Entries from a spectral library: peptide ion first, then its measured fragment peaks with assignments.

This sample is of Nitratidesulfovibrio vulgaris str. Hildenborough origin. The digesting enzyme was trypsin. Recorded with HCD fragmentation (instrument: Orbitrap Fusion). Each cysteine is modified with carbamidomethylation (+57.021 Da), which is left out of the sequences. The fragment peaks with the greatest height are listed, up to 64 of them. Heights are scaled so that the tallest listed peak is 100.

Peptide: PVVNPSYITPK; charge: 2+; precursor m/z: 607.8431
129.103 [5] y1-H2O
136.076 [2] imm. Y
147.114 [6] y1
167.082 [2]
169.134 [100] a2
171.150 [3]
173.476 [10]
173.486 [3]
197.129 [81] b2
200.141 [1]
212.104 [2] internal NP
214.119 [5] internal VN
226.156 [7] y2-H2O
239.096 [5]
244.167 [38] y2
266.151 [4]
276.806 [1]
281.125 [1]
296.198 [16] b3
301.189 [4]
311.172 [4] internal VNP
313.190 [2] internal VVN
330.146 [5] internal PSY-H2O
345.215 [21] y3
348.156 [6] internal PSY
365.220 [3]
382.248 [1] a4
393.214 [3] b4-NH3
403.227 [5] y7(2+)
410.241 [17] b4
426.180 [1]
433.247 [4]
443.223 [1]
444.191 [4]
458.300 [5] y4
461.240 [5] internal PSYI
462.201 [3] internal NPSY
544.280 [9]
561.269 [1]
562.290 [12] internal PSYIT
575.287 [5]
621.364 [5] y5
658.325 [5]
674.355 [4]
676.335 [7]
708.395 [6] y6
740.367 [2] b7-NH3
757.393 [7] b7
761.421 [2]
775.402 [6]
787.439 [4] y7-H2O
805.449 [60] y7
870.470 [3] b8
901.485 [3] y8-H2O
919.492 [42] y8
930.463 [4]
971.526 [3] b9
974.535 [2]
987.519 [2]
988.496 [2]
1000.544 [6] y9-H2O
1018.561 [61] y9
1029.533 [5]
1117.630 [11] y10
Assignment confidence: confident

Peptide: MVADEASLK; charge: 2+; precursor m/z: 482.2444
104.053 [26] imm. M
119.050 [2]
127.087 [3]
129.103 [9] y1-H2O
130.087 [3] y1-NH3
136.076 [73]
143.118 [4]
147.114 [10] y1
155.118 [2]
158.100 [37]
171.114 [3]
171.150 [7]
173.476 [3]
186.088 [2]
187.072 [3]
199.145 [4]
203.122 [100] a2
207.114 [51]
226.156 [6]
228.135 [5]
231.117 [16] b2
235.109 [41]
244.167 [31]
245.078 [3]
260.198 [7] y2
269.126 [2]
270.109 [3]
287.136 [3]
316.115 [9] internal ADE
327.204 [3]
334.177 [7]
345.215 [4]
347.230 [13] y3
368.195 [3]
369.178 [2]
384.226 [11]
385.138 [5]
386.205 [3]
387.153 [4] internal ADEA
402.236 [5]
403.146 [2] internal DEAS
418.268 [9] y4
456.175 [5]
467.263 [2]
474.185 [5]
485.274 [2]
498.221 [4]
512.286 [5]
513.267 [6]
529.299 [4] y5-H2O
530.296 [13]
547.312 [14] y5
569.259 [3]
611.355 [5]
629.364 [22]
662.338 [13] y6
703.378 [3]
710.423 [6]
715.365 [4] y7-H2O
728.434 [25]
733.376 [80] y7
781.461 [2]
799.471 [15]
832.445 [22] y8
Assignment confidence: confident